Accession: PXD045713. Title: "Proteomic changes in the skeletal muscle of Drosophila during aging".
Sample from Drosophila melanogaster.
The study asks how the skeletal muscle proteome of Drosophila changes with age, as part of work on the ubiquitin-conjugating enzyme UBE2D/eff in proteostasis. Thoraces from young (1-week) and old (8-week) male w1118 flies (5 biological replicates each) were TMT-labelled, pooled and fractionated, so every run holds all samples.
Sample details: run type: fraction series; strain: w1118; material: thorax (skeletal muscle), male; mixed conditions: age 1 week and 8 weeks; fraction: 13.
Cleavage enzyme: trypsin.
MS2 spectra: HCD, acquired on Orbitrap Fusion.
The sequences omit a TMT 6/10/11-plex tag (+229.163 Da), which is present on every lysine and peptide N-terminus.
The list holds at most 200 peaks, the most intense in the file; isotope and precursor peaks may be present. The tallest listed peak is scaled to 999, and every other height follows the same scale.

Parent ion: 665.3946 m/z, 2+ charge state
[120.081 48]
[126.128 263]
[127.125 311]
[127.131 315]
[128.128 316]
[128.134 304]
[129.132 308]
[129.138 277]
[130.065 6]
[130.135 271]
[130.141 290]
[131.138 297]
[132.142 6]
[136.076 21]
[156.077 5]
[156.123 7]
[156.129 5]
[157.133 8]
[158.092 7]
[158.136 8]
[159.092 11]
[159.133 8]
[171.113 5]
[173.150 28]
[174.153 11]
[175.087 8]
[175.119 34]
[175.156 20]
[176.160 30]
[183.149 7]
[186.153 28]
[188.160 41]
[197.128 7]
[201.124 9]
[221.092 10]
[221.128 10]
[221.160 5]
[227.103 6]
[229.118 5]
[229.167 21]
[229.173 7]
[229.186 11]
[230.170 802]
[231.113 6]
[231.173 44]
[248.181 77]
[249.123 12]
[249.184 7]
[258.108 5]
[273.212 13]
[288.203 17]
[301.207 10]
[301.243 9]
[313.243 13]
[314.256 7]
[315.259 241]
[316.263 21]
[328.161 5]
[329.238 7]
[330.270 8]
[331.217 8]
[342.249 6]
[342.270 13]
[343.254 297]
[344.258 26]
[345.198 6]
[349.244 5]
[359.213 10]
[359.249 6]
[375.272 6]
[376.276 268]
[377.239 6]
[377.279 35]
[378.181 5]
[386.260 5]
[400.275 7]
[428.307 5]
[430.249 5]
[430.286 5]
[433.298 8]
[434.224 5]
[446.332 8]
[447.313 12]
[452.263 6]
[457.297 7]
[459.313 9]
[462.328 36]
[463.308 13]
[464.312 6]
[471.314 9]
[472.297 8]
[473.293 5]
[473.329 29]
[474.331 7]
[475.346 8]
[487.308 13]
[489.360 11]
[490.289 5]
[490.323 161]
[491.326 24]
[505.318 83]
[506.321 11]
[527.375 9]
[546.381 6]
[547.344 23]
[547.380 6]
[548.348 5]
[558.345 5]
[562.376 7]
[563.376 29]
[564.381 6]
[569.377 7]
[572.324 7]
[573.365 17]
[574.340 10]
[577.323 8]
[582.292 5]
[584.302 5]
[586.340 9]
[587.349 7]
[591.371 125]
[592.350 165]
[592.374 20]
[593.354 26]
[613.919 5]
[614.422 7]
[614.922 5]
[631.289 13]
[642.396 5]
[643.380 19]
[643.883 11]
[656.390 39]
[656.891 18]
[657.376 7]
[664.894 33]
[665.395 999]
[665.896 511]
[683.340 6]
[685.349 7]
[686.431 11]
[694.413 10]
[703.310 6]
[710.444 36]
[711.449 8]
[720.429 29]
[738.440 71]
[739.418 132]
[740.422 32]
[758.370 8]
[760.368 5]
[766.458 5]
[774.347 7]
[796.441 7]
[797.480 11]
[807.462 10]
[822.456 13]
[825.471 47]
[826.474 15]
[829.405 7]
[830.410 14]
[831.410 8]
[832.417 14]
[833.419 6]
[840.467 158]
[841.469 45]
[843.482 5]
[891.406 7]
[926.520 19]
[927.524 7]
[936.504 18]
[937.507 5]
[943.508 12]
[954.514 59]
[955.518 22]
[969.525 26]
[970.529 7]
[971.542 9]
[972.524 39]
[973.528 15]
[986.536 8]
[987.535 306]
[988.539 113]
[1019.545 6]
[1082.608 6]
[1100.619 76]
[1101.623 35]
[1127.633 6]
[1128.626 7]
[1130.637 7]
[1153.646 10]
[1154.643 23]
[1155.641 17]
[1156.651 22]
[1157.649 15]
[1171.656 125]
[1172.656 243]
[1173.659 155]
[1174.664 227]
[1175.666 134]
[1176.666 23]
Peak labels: 665.395 (parent(2+)), 230.170 (intact tag), 665.896 (parent(2+) isotope), 128.128 (tag reporter), 127.131 (tag reporter), 127.125 (tag reporter), 129.132 (tag reporter), 987.535 (y6), 128.134 (tag reporter), 343.254 (b1), 131.138 (tag reporter), 130.141 (tag reporter), 129.138 (tag reporter), 130.135 (tag reporter), 376.276 (y1), 126.128 (tag reporter), 315.259 (a1), 592.350 (y3), 490.323 (b2), 840.467 (y5), 739.418 (y4), 591.371 (b3), 988.539 (y6 isotope), 505.318 (y2), 738.440 (b4), 954.514 (b6), 120.081 (imm F), 825.471 (b5), 841.469 (y5 isotope), 231.173 (intact tag isotope), 656.390 (parent-H2O(2+)), 710.444 (a4), 462.328 (a2), 377.279 (y1 isotope), 740.422 (y4 isotope), 720.429 (b4-H2O), 563.376 (a3), 344.258 (b1 isotope), 969.525 (y6-H2O), 593.354 (y3 isotope), 491.326 (b2 isotope), 955.518 (b6 isotope), 316.263 (a1 isotope), 592.374 (b3 isotope), 926.520 (a6), 936.504 (b6-H2O), 656.891 (parent-H2O(2+) isotope), 573.365 (b3-H2O), 826.474 (b5 isotope), 822.456 (y5-H2O), 487.308 (y2-H2O), 249.123 (int FT), 797.480 (a5), 506.321 (y2 isotope), 574.340 (y3-H2O), 807.462 (b5-H2O), 221.128 (int FT-CO), 711.449 (a4 isotope), 927.524 (a6 isotope), 970.529 (y6-H2O isotope), 564.381 (a3 isotope), 132.142 (tag reporter isotope), 359.249 (y1-NH3), 231.113 (int FT-H2O), 937.507 (b6-H2O isotope)
Likeliest peptide: IFTFSEK
Est. probability: 0.99
Lower-ranked matches: n/a
Mods: only the fixed ones; Monoisotopic mass: 1328.7746 Da; Error: +0.0 ppm; Bonds covered: 6 of 6; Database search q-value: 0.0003; Precursor neutral mass: 1328.775 Da